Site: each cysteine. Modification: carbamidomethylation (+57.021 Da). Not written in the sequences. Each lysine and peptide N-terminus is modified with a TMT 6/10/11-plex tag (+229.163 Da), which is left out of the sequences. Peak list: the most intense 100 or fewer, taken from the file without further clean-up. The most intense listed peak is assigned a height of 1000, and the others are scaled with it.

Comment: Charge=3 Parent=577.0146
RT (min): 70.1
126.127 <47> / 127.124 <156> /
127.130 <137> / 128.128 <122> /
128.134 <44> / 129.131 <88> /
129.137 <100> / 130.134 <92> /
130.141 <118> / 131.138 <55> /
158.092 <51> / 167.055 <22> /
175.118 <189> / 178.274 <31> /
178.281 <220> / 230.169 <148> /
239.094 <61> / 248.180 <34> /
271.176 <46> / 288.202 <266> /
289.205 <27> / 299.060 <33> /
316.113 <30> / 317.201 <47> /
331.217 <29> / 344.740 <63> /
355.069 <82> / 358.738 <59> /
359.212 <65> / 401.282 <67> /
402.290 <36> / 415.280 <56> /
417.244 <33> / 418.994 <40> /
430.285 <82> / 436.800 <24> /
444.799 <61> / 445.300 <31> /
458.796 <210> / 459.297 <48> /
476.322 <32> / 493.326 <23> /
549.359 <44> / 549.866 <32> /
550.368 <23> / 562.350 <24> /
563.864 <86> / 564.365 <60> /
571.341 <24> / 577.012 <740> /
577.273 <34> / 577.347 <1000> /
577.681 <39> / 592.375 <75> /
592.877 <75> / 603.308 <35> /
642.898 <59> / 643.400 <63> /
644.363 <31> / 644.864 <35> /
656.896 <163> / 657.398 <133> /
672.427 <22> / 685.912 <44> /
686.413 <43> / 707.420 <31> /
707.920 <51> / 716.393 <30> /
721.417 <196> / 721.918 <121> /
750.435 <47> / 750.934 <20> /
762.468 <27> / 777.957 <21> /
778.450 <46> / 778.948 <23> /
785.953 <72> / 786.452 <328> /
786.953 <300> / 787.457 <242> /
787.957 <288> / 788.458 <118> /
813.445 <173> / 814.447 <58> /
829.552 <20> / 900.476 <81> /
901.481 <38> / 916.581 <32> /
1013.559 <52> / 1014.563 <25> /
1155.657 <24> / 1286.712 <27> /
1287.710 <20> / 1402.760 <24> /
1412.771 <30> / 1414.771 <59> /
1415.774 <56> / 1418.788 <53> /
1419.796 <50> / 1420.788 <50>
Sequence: EKLSPLGEELR (high)
PTMs: only the fixed ones | Calculated monoisotopic mass: 1728.0187 Da | Precursor error: +1.9 ppm | Matched intensity: 63% | Cleavages seen: 10 of 10 | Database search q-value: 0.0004 | Precursor neutral mass: 1728.022 Da | Order taken from the database: none
Fragment annotation:
577.347: precursor³⁺ isotope
577.012: precursor³⁺
288.202: y2
458.796: b4²⁺
721.417: b9²⁺
175.118: y1
813.445: y7
656.896: b8²⁺
127.124: tag reporter
230.169: tag ion
127.130: tag reporter
657.398: b8²⁺ isotope
128.128: tag reporter
721.918: b9²⁺ isotope
130.141: tag reporter
129.137: tag reporter
130.134: tag reporter
129.131: tag reporter
563.864: b6²⁺
900.476: y8
592.877: b7²⁺ isotope
592.375: b7²⁺
359.212: b1
564.365: b6²⁺ isotope
358.738: b2²⁺
814.447: y7 isotope
415.280: b3²⁺
131.138: tag reporter
1013.559: y9
158.092: y1-NH3
459.297: b4²⁺ isotope
126.127: tag reporter
271.176: y2-NH3
128.134: tag reporter
685.912: y10²⁺
686.413: y10²⁺ isotope
577.681: precursor³⁺ 2nd isotope
901.481: y8 isotope
603.308: y5
417.244: y3
916.581: b4
716.393: y6
316.113: int. GEE
331.217: a1
289.205: y2 isotope
1014.563: y9 isotope
571.341: precursor-NH3³⁺
777.957: b10²⁺
829.552: b3

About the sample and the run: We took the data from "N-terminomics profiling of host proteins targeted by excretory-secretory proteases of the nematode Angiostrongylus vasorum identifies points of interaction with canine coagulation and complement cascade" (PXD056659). The study covers Canis lupus familiaris and Angiostrongylus vasorum. Conditions of this sample: material: plasma (citrate); health: healthy; tmt channels: Angiostrongylus vasorum ESP-treated and PBS control, 5 dogs each; extract: post-polymer N-terminal peptides (TAILS). Protein cleavage by trypsin. Instrument used: Orbitrap Fusion Lumos. Fragmentation used: HCD.